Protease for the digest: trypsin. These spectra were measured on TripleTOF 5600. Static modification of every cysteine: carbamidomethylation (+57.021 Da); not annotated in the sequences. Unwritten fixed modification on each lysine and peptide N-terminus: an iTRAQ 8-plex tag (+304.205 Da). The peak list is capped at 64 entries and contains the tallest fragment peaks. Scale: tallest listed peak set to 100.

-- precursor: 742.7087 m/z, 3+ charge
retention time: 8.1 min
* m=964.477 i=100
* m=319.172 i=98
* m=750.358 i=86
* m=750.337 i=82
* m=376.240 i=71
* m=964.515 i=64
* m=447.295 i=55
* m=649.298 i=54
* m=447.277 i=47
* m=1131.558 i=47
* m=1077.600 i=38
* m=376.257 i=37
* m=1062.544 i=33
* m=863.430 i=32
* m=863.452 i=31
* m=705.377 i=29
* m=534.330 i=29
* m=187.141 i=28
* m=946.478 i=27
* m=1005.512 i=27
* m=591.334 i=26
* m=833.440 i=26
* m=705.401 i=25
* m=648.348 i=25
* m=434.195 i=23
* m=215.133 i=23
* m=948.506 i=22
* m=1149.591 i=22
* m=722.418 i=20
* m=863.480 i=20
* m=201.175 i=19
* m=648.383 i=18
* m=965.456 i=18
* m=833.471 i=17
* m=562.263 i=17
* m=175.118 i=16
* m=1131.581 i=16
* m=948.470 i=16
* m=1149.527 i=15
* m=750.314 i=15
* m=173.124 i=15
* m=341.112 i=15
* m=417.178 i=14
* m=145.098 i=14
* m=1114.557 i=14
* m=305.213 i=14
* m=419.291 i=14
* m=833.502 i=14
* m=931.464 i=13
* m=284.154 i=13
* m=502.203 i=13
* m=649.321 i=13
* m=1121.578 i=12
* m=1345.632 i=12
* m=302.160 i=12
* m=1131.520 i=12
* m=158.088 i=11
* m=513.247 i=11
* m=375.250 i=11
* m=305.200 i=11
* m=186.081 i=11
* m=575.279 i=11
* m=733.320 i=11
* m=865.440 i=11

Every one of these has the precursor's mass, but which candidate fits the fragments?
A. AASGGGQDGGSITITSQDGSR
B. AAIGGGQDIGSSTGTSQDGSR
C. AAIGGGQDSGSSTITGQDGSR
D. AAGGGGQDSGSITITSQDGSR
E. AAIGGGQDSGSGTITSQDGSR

Chosen: A (AASGGGQDGGSITITSQDGSR).

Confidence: 0.99
Assigned peaks: y1 at 175.118, tag ion at 305.213, y3 at 319.172, y4-NH3 at 417.178, a2 at 419.291, y4 at 434.195, b2 at 447.295, y5 at 562.263, b4 at 591.334, y6 at 649.298, b6 at 705.377, y7-NH3 at 733.320, y7 at 750.337, b7 at 833.440, y8 at 863.430, b8 at 948.470, y9 at 964.477, b11-H2O at 1131.520, b11 at 1149.527